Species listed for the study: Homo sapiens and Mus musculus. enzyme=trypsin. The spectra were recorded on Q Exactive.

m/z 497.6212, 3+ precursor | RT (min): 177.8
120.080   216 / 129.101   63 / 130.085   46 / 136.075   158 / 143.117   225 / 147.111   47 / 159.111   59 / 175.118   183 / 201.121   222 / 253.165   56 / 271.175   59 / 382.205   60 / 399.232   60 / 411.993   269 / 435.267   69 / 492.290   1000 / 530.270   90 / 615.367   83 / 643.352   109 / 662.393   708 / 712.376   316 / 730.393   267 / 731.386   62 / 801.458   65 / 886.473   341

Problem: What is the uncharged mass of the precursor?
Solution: 1489.842 Da, found by subtracting 1.00728 from the m/z and multiplying the difference by 3.

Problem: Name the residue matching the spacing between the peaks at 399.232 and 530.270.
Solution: The gap amounts to 131.038; the matching residue is methionine (M) at residue mass 131.040.

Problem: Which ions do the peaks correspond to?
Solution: y(1) 175.118; y(3) 435.267; y(4) 492.290; y(6) 662.393; b(3) 399.232; b(4) 530.270; b(5) 643.352; b(6) 730.393; b(8) 886.473; y(2)-17 271.175; b(2)-17 253.165; b(3)-17 382.205; b(6)-18 712.376; internal LS 201.121; imm F 120.080

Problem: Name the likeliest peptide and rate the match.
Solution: LREMLSVGLGFLR, secure, 99%

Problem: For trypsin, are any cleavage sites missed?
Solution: Missed cleavage count: 1; located after R2.

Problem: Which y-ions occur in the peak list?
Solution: y1, y3, y4 and y6.

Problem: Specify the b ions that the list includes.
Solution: b3, b4, b5, b6 and b8.

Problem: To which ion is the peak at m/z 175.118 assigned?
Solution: m/z 175.118 is assigned as y(1), that is, the last residue (R), charge 1+.